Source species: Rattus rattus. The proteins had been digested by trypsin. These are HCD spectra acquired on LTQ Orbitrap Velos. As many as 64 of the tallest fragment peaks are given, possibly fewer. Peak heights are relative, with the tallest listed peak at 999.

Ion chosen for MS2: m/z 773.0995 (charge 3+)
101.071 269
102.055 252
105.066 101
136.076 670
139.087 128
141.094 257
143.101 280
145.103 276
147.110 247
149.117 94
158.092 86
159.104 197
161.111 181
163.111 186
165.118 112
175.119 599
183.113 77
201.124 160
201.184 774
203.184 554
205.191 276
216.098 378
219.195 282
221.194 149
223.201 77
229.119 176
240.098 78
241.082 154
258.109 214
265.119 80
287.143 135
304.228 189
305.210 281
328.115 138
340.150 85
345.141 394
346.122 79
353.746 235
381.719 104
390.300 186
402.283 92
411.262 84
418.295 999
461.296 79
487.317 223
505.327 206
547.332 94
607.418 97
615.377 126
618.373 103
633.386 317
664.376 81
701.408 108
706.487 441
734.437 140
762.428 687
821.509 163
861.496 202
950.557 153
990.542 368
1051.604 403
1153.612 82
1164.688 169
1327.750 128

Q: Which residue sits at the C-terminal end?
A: That is arginine (R).

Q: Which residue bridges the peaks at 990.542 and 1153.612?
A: Subtraction gives 163.070, which matches the residue mass of tyrosine (Y) (163.063).

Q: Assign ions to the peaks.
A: 101.07 Q immonium, 102.06 E immonium, 136.08 Y immonium, 158.09 y1-NH3, 175.12 y1, 201.12 int(EV-CO), 216.10 int(SQ), 229.12 int(EV), 240.10 int(QE-H2O), 258.11 int(QE), 305.21 intact tag, 328.12 int(TED-H2O), 345.14 int(SQE), 346.12 int(TED), 353.75 y3++, 390.30 a1, 411.26 y4++, 418.30 b1, 487.32 b2-H2O, 505.33 b2, 607.42 y2, 615.38 b3-H2O, 633.39 b3, 664.38 y8++, 706.49 y3, 734.44 a4, 762.43 b4, 821.51 y4, 861.50 b5, 950.56 y5, 990.54 b6, 1051.60 y6, 1153.61 b7, 1164.69 y7, 1327.75 y8

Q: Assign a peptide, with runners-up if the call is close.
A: (itraq8)-LSQEVEYLTEDVK(itraq8)R 99%

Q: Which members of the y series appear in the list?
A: y1, y2, y3, y4, y5, y6, y7 and y8.